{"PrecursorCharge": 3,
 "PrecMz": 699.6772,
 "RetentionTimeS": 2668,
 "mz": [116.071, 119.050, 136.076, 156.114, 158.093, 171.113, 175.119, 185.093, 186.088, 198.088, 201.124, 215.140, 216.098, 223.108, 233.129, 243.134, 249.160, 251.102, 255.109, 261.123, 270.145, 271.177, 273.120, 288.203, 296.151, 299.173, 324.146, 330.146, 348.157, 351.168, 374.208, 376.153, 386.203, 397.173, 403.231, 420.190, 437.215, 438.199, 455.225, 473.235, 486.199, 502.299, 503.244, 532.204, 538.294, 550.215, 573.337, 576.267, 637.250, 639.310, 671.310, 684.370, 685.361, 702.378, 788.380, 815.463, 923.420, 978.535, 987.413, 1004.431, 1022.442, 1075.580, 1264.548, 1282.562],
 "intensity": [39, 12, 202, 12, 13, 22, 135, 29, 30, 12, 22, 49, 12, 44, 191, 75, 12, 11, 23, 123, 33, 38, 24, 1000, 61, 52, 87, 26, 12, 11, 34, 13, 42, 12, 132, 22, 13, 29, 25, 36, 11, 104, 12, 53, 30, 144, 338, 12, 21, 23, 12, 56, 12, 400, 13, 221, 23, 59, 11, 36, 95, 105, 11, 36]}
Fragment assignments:
136.076: imm. Y
158.093: y1-NH3+
171.113: b2+
175.119: y1+
185.093: internal SP
186.088: internal GQ
198.088: internal QS-H2O
215.140: internal LE-CO
216.098: internal QS
223.108: internal SY-CO
233.129: internal PY-CO
243.134: internal LE
251.102: internal SY
255.109: internal GQS-H2O
261.123: internal PY
271.177: a3+
273.120: internal GQS
288.203: y2+
299.173: b3+
330.146: internal PSY-H2O
348.157: internal PSY
374.208: internal PYL
376.153: internal DPY
386.203: b4+
403.231: y3+
455.225: b5-H2O+
473.235: b5+
502.299: y4+
538.294: y9++
550.215: internal PSYSD
573.337: y5+
684.370: y6-H2O+
702.378: y6+
815.463: y7+
978.535: y8+
1004.431: b10-H2O+
1022.442: b10+
1075.580: y9+
1264.548: b12-H2O+
1282.562: b12+
Proposed peptides: {"IGQSSPSYSDPYLEAVDIR": 0.99}
Calculated mass: 2096.0062 Da; Error: +1.7 ppm; Share of listed intensity explained: 88%; From protein: Transcriptional enhancer factor TEF-3 (TEAD4, Q15561); Location: 250-268; Measured neutral mass: 2096.010 Da; Order not fixed by the main ion series: I1-G2, P6-D10

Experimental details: Species: Homo sapiens. The data were collected using HCD fragmentation.